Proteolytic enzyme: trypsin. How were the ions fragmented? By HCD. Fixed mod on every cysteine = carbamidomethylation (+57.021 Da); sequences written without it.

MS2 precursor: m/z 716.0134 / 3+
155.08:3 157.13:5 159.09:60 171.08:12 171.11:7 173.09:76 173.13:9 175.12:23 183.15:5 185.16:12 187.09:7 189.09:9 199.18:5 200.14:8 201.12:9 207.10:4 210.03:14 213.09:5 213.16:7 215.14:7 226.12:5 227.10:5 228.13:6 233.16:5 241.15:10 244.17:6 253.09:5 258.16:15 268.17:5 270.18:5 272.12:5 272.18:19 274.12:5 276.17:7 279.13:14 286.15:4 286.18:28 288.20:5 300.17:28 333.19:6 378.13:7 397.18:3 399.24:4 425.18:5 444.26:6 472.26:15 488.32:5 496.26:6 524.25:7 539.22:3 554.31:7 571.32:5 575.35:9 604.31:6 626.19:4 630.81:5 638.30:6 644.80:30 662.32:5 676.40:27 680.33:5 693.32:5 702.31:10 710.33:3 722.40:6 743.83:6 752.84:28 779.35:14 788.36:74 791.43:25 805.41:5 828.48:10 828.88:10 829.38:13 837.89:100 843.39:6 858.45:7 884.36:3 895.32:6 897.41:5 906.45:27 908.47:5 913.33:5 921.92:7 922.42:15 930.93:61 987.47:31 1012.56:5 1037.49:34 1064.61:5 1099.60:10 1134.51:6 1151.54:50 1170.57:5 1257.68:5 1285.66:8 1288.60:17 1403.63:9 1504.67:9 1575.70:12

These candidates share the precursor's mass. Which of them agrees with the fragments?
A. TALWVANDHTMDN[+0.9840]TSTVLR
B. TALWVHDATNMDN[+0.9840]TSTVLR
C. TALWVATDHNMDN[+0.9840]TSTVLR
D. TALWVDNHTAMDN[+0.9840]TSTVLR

C fits best.

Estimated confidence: 0.99
Explained peaks: {"y1": 175.12, "y2": 288.20, "y4": 488.32, "y5": 575.35, "y6": 676.40, "y7": 791.43, "y8": 906.45, "y9": 1037.49, "y10": 1151.54, "y11": 1288.60, "y11(2+)": 644.80, "y12": 1403.63, "y12(2+)": 702.31, "y13": 1504.67, "y13(2+)": 752.84, "y14": 1575.70, "y14(2+)": 788.36, "y15(2+)": 837.89, "y16(2+)": 930.93, "y17(2+)": 987.47, "b2": 173.09, "b3": 286.18, "b4": 472.26, "b5": 571.32, "y10-NH3": 1134.51, "y12-H2O(2+)": 693.32, "y13-H2O(2+)": 743.83, "y14-H2O(2+)": 779.35, "y15-H2O(2+)": 828.88, "y15-NH3(2+)": 829.38, "y16-H2O(2+)": 921.92, "y16-NH3(2+)": 922.42, "b2-H2O": 155.08, "b3-H2O": 268.17, "a4": 444.26, "precursor-NH3(3+)": 710.33, "int(TS-H2O)": 171.08, "int(VA)": 171.11, "int(TV-CO)": 173.13, "int(VL-CO)": 185.16, "int(TS)": 189.09, "int(TV)": 201.12, "int(VL)": 213.16, "int(DH)": 253.09, "int(WV-CO)": 258.16, "int(LW-CO)": 272.18, "int(WV)": 286.15, "int(LW)": 300.17, "int(LWV)": 399.24, "int(ATDH)": 425.18, "imm(W)": 159.09}